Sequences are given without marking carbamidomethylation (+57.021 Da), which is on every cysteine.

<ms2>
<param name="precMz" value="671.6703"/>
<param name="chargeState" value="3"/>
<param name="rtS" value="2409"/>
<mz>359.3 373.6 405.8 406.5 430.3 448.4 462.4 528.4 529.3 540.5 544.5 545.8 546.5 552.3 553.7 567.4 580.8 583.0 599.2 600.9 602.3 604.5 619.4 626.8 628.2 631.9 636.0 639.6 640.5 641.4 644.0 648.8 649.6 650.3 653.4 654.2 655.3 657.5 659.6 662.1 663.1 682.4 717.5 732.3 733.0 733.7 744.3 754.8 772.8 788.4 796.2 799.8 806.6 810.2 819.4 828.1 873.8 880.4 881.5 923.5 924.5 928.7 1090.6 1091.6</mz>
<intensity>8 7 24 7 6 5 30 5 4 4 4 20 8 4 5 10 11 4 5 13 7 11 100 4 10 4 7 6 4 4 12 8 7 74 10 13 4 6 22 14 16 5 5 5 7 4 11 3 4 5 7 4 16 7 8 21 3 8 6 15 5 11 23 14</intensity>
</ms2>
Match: RQLM[+15.9949]HQLPIYDQDPSR [98%]
Modified residues: oxidation on M4 | Calculated monoisotopic mass: 2011.9898 Da | Backbone bonds with an ion: 6 of 15 | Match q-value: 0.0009 | Species: Mus musculus | Measured neutral mass: 2011.989 Da | Order taken from the database: R1-H5, P8-I9, D11-D13, P14-R16
Interpreted peaks: 462.4 = b7^2+, 405.8 = b6^2+, 1090.6 = y9, 828.1 = b13^2+, 545.8 = y9^2+, 923.5 = b7, 1091.6 = y9 iso1, 567.4 = b9^2+, 880.4 = y7, 881.5 = y7 iso1, 528.4 = b4-NH3, 682.4 = b5, 924.5 = b7 iso1, 717.5 = y6

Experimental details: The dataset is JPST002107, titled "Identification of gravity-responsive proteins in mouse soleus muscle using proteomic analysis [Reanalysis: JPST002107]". Taxon: Mus musculus. Protein digestion was performed with trypsin. Recorded with CID fragmentation (instrument: LTQ Orbitrap Elite). The fragment scans are low resolution (about ±0.5 m/z).